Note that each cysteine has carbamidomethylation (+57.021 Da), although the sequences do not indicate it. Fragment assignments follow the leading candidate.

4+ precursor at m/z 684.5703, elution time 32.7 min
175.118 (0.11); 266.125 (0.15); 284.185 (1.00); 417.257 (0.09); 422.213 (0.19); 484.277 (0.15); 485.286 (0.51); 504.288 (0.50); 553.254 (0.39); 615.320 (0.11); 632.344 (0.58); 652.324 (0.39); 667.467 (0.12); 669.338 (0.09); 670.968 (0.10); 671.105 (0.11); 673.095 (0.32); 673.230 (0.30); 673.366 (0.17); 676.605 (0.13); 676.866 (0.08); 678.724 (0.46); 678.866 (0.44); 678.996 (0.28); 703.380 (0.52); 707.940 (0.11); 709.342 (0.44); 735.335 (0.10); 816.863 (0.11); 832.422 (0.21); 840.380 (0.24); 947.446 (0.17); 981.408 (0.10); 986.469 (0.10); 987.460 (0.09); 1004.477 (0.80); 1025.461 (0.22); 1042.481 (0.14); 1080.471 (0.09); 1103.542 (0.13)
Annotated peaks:
175.118: y1
417.257: y2
504.288: y3
632.344: y4
703.380: y5
832.422: y6
947.446: y7
1004.477: y8
1103.542: y9
1042.481: y17++
266.125: b2
422.213: b4
553.254: b5
652.324: b6
709.342: b7
840.380: b8
1025.461: b10
735.335: b13++
816.863: b14++
615.320: y4-NH3
986.469: y8-H2O
Sequence: HQGVMVGMGQK(gg)DSYVGDEAQSK(gg)R, 80%; or none of these, 20%

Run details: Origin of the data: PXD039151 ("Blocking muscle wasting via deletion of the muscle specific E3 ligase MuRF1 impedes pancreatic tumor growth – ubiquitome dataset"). Sample origin: Mus musculus. Conditions of this sample: material: tibialis anterior muscle (pooled); extract: diGly (K-ε-GG) ubiquitin remnant peptide enrichment. enzyme=trypsin. Which instrument and fragmentation? Orbitrap Fusion Lumos and HCD.